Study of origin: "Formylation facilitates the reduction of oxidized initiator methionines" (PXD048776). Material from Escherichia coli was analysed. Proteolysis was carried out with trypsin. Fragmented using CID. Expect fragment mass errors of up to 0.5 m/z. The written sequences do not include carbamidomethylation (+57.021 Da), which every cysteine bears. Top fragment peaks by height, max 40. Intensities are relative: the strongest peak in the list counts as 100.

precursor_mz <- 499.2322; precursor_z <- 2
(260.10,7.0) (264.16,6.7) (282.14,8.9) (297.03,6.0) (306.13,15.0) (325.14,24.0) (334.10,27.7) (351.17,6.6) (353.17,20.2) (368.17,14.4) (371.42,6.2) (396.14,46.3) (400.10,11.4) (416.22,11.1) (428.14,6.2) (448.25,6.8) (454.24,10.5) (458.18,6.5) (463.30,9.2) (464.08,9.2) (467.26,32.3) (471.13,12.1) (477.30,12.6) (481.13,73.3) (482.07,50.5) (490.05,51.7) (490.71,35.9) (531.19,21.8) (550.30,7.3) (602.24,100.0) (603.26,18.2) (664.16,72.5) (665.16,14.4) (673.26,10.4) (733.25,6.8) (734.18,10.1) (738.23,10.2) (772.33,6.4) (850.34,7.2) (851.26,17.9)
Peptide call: FWNQQM(+15.99)K
Estimated confidence: highly likely
Elemental formula: C45H64N12O12S
Theoretical neutral mass: 996.4487 Da
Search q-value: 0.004
From protein: Periplasmic beta-glucosidase (bglX, P33363)
Taxon: Escherichia coli
Measured neutral mass: 996.450 Da
Ion assignments:
- 550.30: y(4)
- 664.16: y(5)
- 850.34: y(6)
- 334.10: b(2)
- 448.25: b(3)
- 851.26: b(6)
- 306.13: a(2)
- 490.05: p-H2O^2+
- 665.16: y(5) isotope